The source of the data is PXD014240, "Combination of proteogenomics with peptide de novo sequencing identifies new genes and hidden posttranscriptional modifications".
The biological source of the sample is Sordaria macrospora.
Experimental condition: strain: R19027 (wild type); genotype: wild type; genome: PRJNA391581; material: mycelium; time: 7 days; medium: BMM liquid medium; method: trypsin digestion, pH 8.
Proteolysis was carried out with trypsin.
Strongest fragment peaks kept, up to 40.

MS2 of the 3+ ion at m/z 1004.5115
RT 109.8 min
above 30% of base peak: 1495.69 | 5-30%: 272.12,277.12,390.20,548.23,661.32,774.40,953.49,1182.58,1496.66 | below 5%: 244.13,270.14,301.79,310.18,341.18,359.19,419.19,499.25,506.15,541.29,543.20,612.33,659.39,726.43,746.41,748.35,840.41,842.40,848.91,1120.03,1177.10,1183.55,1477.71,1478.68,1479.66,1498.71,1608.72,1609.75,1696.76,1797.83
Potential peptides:
1. DGVFELLIASAVTSIPSEGGDIGKDTEYK (90%)
Mods: none | Error: +3.4 ppm | Order not fixed by the main ion series: D1-V3, I8-I15, P16-D21, G23-E27, Y28-K29
Explained peaks:
1495.69: y(14)
272.12: b(3)
774.40: b(7)
953.49: y(8)
277.12: int(FE)
390.20: int(FEL)
661.32: b(6)
548.23: b(5)
1478.68: y(14)-NH3
840.41: y(7)
748.35: y(14)++
310.18: y(2)
244.13: a(3)
746.41: a(7)
359.19: int(SAVT)
419.19: b(4)
543.20: int(PSEGGD)